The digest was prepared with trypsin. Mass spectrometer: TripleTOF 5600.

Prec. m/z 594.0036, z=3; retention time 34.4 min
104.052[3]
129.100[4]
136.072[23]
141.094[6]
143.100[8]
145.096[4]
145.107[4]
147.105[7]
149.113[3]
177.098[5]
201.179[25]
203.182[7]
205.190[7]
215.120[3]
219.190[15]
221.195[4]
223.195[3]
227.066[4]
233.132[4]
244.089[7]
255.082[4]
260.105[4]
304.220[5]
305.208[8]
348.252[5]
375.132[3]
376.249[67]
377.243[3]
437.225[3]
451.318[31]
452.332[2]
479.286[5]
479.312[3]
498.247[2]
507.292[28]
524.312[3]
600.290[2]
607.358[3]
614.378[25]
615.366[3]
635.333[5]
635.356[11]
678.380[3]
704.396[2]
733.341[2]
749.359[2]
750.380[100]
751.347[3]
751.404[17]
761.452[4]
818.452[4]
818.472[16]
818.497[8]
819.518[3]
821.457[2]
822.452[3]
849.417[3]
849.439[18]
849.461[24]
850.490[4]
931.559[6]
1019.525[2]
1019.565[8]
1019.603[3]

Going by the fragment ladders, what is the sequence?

Precursor m/z 594.0036 at 3+ works out to 1778.989 Da neutral mass.

y ions in order from the C-terminus, measured from water plus a proton (19.018):
y1 451.318: +432.300 = K(+304.21)
y2 614.378: +163.060 = Y
y3 761.452: +147.074 = F
y4 818.472: +57.020 = G
y5 931.559: +113.087 = L/I
Spacing between the final y ion and MH+: 848.44 = a stretch of undetermined residues

b ions: N-terminus first, starting mass one proton (1.007):
b1 376.249: +375.242 = A with the terminal +304.21
b2 507.292: +131.043 = M
b3 635.356: +128.064 = Q
b4 750.380: +115.024 = D
b5 849.439: +99.059 = V
b 1019.565: +170.126 = a stretch of undetermined residues
Mass difference, last b ion to MH+ minus H2O: 742.42 = a stretch of undetermined residues

Peptide: [iTRAQ8plex]-AMQDVIGFYK[iTRAQ8plex] | calculated mass: 1778.985 Da. The ladders do not distinguish L from I.

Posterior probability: 99%
Peak assignments: 104.052 -> Imm-M | 260.105 -> internal MQ | 348.252 -> a1+ | 375.132 -> internal MQD | 376.249 -> b1+ | 451.318 -> y1+ | 479.286 -> a2+ | 507.292 -> b2+ | 607.358 -> a3+ | 614.378 -> y2+ | 635.356 -> b3+ | 733.341 -> b4-NH3+ | 750.380 -> b4+ | 761.452 -> y3+ | 818.472 -> y4+ | 821.457 -> a5+ | 849.439 -> b5+ | 931.559 -> y5+ | 1019.565 -> b7+